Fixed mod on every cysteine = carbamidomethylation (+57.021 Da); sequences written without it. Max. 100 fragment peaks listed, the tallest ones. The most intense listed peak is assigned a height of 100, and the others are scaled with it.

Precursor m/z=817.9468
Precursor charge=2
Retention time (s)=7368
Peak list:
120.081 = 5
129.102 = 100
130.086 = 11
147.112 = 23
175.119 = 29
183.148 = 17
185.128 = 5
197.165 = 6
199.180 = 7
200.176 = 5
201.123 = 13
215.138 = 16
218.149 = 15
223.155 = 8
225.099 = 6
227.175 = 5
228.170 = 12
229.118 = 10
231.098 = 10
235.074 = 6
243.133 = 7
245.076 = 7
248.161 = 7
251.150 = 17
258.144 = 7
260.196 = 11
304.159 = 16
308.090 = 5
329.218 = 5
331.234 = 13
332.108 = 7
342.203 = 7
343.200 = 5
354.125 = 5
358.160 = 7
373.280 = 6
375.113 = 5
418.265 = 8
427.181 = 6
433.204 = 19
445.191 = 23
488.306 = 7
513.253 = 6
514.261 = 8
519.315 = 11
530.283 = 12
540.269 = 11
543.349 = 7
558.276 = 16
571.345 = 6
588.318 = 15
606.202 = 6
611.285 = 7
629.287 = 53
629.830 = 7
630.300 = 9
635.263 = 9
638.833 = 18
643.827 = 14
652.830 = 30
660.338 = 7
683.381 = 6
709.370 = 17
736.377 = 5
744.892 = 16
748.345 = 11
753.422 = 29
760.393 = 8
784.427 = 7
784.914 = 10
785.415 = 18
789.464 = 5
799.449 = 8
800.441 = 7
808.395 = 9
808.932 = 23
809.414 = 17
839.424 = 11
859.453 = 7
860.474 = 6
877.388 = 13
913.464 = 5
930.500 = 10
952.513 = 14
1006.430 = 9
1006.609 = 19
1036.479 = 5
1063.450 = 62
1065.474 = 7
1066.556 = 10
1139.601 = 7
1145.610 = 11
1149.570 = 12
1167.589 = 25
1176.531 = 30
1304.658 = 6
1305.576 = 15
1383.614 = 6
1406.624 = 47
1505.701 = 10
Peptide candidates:
1. ELRDDPIINTHLAK, 0.99
Modifications: none; Theoretical neutral mass: 1633.8788 Da; Mass error: +0.2 ppm; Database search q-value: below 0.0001; Protein match: 26S proteasome non-ATPase regulatory subunit 11B (psmd11b, F1QGH9); Measured neutral mass: 1633.879 Da
Interpreted peaks: {"129.102": "y1-H2O", "130.086": "y1-NH3", "147.112": "y1", "201.123": "y2-NH3", "215.138": "a2", "218.149": "y2", "243.133": "b2", "331.234": "y3", "514.261": "b4", "629.287": "b5", "643.827": "b11-H2O^2", "652.830": "b11^2", "683.381": "y6", "709.370": "b12^2", "736.377": "b13-NH3^2", "744.892": "b13^2", "753.422": "y13^2", "808.932": "precursor-H2O^2", "839.424": "b7", "952.513": "b8", "1006.609": "y9", "1066.556": "b9", "1139.601": "a10", "1167.589": "b10", "1304.658": "b11"}
Probable second peptide in the scan: KVTELGEELSDEER [z=2] - y1 175.119, b2 228.170, y2 304.159, b3 329.218, y3 433.204, b5 571.345, y5 635.263, y6 748.345, y7 877.388, y8 1006.430, y9 1063.450, y10 1176.531, y11 1305.576, y12 1406.624, y13 1505.701

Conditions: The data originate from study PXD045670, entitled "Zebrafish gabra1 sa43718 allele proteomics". Derived from Danio rerio. Conditions of this sample: material: whole brain homogenate. The protease used was trypsin. Acquisition was done on Q Exactive.